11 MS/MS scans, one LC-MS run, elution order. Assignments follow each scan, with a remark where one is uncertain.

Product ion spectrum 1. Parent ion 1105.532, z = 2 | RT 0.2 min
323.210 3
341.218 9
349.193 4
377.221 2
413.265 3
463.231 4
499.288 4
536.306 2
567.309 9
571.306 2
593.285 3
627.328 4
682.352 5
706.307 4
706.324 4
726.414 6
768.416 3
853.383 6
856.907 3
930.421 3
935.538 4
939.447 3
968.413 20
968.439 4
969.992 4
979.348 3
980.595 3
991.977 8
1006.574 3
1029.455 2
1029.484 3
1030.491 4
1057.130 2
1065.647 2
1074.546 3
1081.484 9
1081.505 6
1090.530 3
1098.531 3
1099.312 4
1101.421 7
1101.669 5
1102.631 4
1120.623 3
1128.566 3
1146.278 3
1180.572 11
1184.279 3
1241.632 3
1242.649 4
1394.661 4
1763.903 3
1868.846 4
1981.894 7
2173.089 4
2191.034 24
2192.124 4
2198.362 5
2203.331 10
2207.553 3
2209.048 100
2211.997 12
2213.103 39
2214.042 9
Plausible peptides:
1) NILASSNDDVVIDFNENMAK with an M+1 precursor (prob. 99%)
Annotation:
b3-H2O	323.21
b3	341.22
y3	349.19
y4	463.23
b5	499.29
b7-H2O	682.35
y6	706.32
y7	853.38
b9	930.42
y8	968.41
b10	1029.48
b10 isotope	1030.49
y9	1081.51
b11	1128.57
y10	1180.57
b12	1241.63
y12	1394.66
y17	1868.85
y18	1981.89
precursor	2209.05

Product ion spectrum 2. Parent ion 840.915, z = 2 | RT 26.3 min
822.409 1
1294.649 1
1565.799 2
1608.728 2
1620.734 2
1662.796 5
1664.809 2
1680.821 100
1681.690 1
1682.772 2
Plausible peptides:
1) N(deam)GTITDKQNIEAGYR (prob. 55%)
2) something unlisted (prob. 45%)
Annotation:
y7	822.41
y11	1294.65
y14	1565.80
precursor	1680.82

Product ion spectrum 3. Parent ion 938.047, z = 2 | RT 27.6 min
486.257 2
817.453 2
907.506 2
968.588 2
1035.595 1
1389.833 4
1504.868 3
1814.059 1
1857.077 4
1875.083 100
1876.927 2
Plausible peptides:
1) LKEN(deam)GLLAKPTHGNIIR (prob. 90%)
Annotation:
b4	486.26
y15++	817.45
y8	907.51
b9	968.59
y9	1035.60
y13	1389.83
y14	1504.87
precursor	1875.08

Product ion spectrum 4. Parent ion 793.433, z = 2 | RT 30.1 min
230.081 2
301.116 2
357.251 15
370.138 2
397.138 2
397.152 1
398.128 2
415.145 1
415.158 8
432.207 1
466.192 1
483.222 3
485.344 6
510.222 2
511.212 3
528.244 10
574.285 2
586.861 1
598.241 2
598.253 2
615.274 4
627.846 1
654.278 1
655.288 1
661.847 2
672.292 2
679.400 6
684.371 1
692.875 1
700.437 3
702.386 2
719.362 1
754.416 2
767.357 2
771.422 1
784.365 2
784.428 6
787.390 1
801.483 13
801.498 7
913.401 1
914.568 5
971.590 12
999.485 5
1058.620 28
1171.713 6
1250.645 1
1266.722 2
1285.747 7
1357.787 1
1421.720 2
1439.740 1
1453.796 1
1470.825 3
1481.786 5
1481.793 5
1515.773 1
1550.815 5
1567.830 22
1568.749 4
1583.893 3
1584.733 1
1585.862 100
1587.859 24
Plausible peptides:
1) EGNNISLVN(deam)GKAALGK (prob. 45%)
2) EGNNSILVN(deam)GKAALGK (prob. 10%)
3) something unlisted (prob. 45%)
The order of two neighbouring residues is in doubt.
Annotation (first sequence):
b3	301.12
b4-H2O	397.15
b4-NH3	398.13
b4	415.16
b5-H2O	510.22
b5-NH3	511.21
b5	528.24
b6-NH3	598.24
b6	615.27
precursor-H2O++	784.43
y10	971.59
b10	999.49
y11	1058.62
y12	1171.71
y13	1285.75
b15-H2O	1421.72
b15	1439.74
precursor	1585.86

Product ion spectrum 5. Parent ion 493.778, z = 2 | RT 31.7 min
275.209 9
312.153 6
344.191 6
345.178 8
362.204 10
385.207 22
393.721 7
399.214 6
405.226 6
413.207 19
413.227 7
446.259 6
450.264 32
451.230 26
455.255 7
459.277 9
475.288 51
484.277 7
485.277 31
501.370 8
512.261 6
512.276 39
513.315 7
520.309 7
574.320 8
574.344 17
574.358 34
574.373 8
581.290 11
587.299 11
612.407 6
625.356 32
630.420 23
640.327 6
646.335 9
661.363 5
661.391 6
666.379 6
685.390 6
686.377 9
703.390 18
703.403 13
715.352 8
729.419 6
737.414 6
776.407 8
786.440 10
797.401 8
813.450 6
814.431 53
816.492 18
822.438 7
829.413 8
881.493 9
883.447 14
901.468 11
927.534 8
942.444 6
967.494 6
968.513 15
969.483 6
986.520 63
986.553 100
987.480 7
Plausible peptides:
1) SLT(-h2o)EVLQSK (prob. 75%)
2) S(-h2o)LTEVLQSK (prob. 10%)
Positional isomers that this scan does not fully resolve.
Annotation (first sequence):
y3-H2O	344.19
y3-NH3	345.18
y3	362.20
y7-NH3++	385.21
y7++	393.72
b4	413.21
y8++	450.26
y4	475.29
a5	484.28
b5	512.28
y5	574.36
b6	625.36
y6-H2O	685.39
y6-NH3	686.38
y6	703.40
y7	786.44
b8-H2O	822.44
precursor	986.55

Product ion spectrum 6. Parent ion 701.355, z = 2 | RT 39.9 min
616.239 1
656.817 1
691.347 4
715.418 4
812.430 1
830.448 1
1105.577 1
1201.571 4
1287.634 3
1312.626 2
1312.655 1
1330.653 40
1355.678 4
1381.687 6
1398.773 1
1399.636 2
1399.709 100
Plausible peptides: no reliable match

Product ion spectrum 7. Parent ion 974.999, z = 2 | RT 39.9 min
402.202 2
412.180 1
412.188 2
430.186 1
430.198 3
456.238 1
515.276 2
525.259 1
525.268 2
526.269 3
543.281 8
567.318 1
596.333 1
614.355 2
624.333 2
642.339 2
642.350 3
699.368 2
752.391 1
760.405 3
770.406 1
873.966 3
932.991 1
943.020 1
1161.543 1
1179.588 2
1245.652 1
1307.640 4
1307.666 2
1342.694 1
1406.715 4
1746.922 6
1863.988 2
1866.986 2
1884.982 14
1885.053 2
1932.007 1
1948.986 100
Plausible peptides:
1) SN(deam)GGLLVGATMTM(ox)RPDLAK (prob. 45%)
2) SN(deam)GGLLVGATM(ox)TMRPDLAK (prob. 45%)
Positional isomers that this scan does not fully resolve.
Annotation (first sequence):
a5	402.20
b5-H2O	412.18
b5	430.20
b6-H2O	525.27
b6	543.28
a7	614.36
b7-H2O	624.33
b7	642.35
b8	699.37
b9-H2O	752.39
y14++	760.41
b9	770.41
y17++	873.97
y10	1179.59
y12	1307.64
y13	1406.72
y17	1746.92
precursor	1948.99

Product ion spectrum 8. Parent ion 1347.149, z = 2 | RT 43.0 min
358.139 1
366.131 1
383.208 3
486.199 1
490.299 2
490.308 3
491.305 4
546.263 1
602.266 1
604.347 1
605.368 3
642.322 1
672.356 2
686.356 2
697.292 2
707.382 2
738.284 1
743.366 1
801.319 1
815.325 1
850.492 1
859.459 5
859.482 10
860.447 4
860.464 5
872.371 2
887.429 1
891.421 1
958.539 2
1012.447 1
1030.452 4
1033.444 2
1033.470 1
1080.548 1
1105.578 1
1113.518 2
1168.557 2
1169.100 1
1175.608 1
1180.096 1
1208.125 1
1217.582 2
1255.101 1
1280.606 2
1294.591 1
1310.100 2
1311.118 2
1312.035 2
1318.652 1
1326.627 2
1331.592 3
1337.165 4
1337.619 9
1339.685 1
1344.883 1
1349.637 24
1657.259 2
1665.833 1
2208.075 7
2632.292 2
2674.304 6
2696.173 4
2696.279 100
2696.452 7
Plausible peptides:
1) GDANQPNGYIATSTQDTVPSANPFVK with an M+1 precursor (prob. 45%)
2) GDANQPNGYIATSTQ(deam)DTVPSANPFVK (prob. 30%)
3) something unlisted (prob. 25%)
The 1 Da shift has two readings: isotope or deamidation.
Annotation (first sequence):
b4	358.14
b5	486.20
y4	490.30
y5	604.35
b7	697.29
y8	859.46
y8 isotope	860.46
y9	958.54
b10-H2O	1012.45
b10	1030.45
precursor-H2O++	1337.62

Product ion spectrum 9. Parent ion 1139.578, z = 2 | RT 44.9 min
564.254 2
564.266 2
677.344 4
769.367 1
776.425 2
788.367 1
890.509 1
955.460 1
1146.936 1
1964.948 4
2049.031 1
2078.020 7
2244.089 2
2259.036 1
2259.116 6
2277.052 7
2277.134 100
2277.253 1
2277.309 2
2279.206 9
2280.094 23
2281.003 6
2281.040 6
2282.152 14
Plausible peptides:
1) TVIGSN(deam)GASDTTNGILVLSDTNK (prob. 60%)
2) TVIGSNGASDTTN(deam)GILVLSDTNK (prob. 20%)
3) something unlisted (prob. 20%)
Positional isomers that this scan does not fully resolve.
Annotation (first sequence):
y5	564.27
y6	677.34
y7	776.43
b9	788.37
y20	1964.95
y21	2078.02

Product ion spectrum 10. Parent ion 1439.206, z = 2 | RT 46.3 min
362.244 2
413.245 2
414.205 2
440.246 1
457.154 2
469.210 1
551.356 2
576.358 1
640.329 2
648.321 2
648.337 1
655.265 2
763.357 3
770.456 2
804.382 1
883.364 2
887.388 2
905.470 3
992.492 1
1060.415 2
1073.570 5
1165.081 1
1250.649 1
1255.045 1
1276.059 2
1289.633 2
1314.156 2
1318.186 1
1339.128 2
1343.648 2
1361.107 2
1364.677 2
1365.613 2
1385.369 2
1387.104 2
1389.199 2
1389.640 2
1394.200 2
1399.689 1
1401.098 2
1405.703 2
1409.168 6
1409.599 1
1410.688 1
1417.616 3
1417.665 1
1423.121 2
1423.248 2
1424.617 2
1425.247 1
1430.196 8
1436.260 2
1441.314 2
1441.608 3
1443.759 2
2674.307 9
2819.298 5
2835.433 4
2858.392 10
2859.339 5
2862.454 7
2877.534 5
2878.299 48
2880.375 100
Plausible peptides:
1) SDNKVILNYAGSSYEYPIVDSTIGDR with an M+1 precursor (prob. 55%)
2) something unlisted (prob. 45%)
Annotation:
b6-NH3	640.33
y6	648.34
y7	763.36
b7	770.46
y12	1364.68
precursor-NH3++	1430.20
y24	2674.31

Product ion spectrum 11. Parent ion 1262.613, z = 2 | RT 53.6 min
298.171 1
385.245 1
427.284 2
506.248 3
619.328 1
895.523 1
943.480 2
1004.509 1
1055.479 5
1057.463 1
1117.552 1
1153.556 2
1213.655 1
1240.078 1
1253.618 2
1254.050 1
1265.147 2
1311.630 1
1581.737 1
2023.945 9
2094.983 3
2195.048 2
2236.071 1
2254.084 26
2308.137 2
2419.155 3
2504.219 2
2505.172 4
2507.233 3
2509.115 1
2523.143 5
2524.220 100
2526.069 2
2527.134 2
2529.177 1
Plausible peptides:
1) NGVPVTDFLDAEQQ(deam)QYVIEETK (prob. 20%)
2) NGVPVTDFLDAEQ(deam)QQYVIEETK (prob. 20%)
3) NGVPVTDFLDAEQQQ(deam)YVIEETK (prob. 20%)
4) something unlisted (prob. 40%)
Positional isomers that this scan does not fully resolve.
Annotation (first sequence):
y4	506.25
y5	619.33
b9	943.48
precursor-H2O++	1253.62
y13	1581.74
y19-H2O	2236.07
y19	2254.08
precursor	2524.22

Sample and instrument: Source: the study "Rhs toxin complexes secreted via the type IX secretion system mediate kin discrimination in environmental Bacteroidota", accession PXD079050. Species sampled: Chryseobacterium nematophagum. The study asks how Rhs toxin complexes (RtnA, RtnB, RtnC) of Chryseobacterium nematophagum are secreted and whether secretion depends on the type IX secretion system. Culture supernatant proteins (secretomes) from wild type and a T9SS mutant were compared by label-free proteomics, three replicates each. Proteolysis was carried out with trypsin. Instrument | timsTOF HT.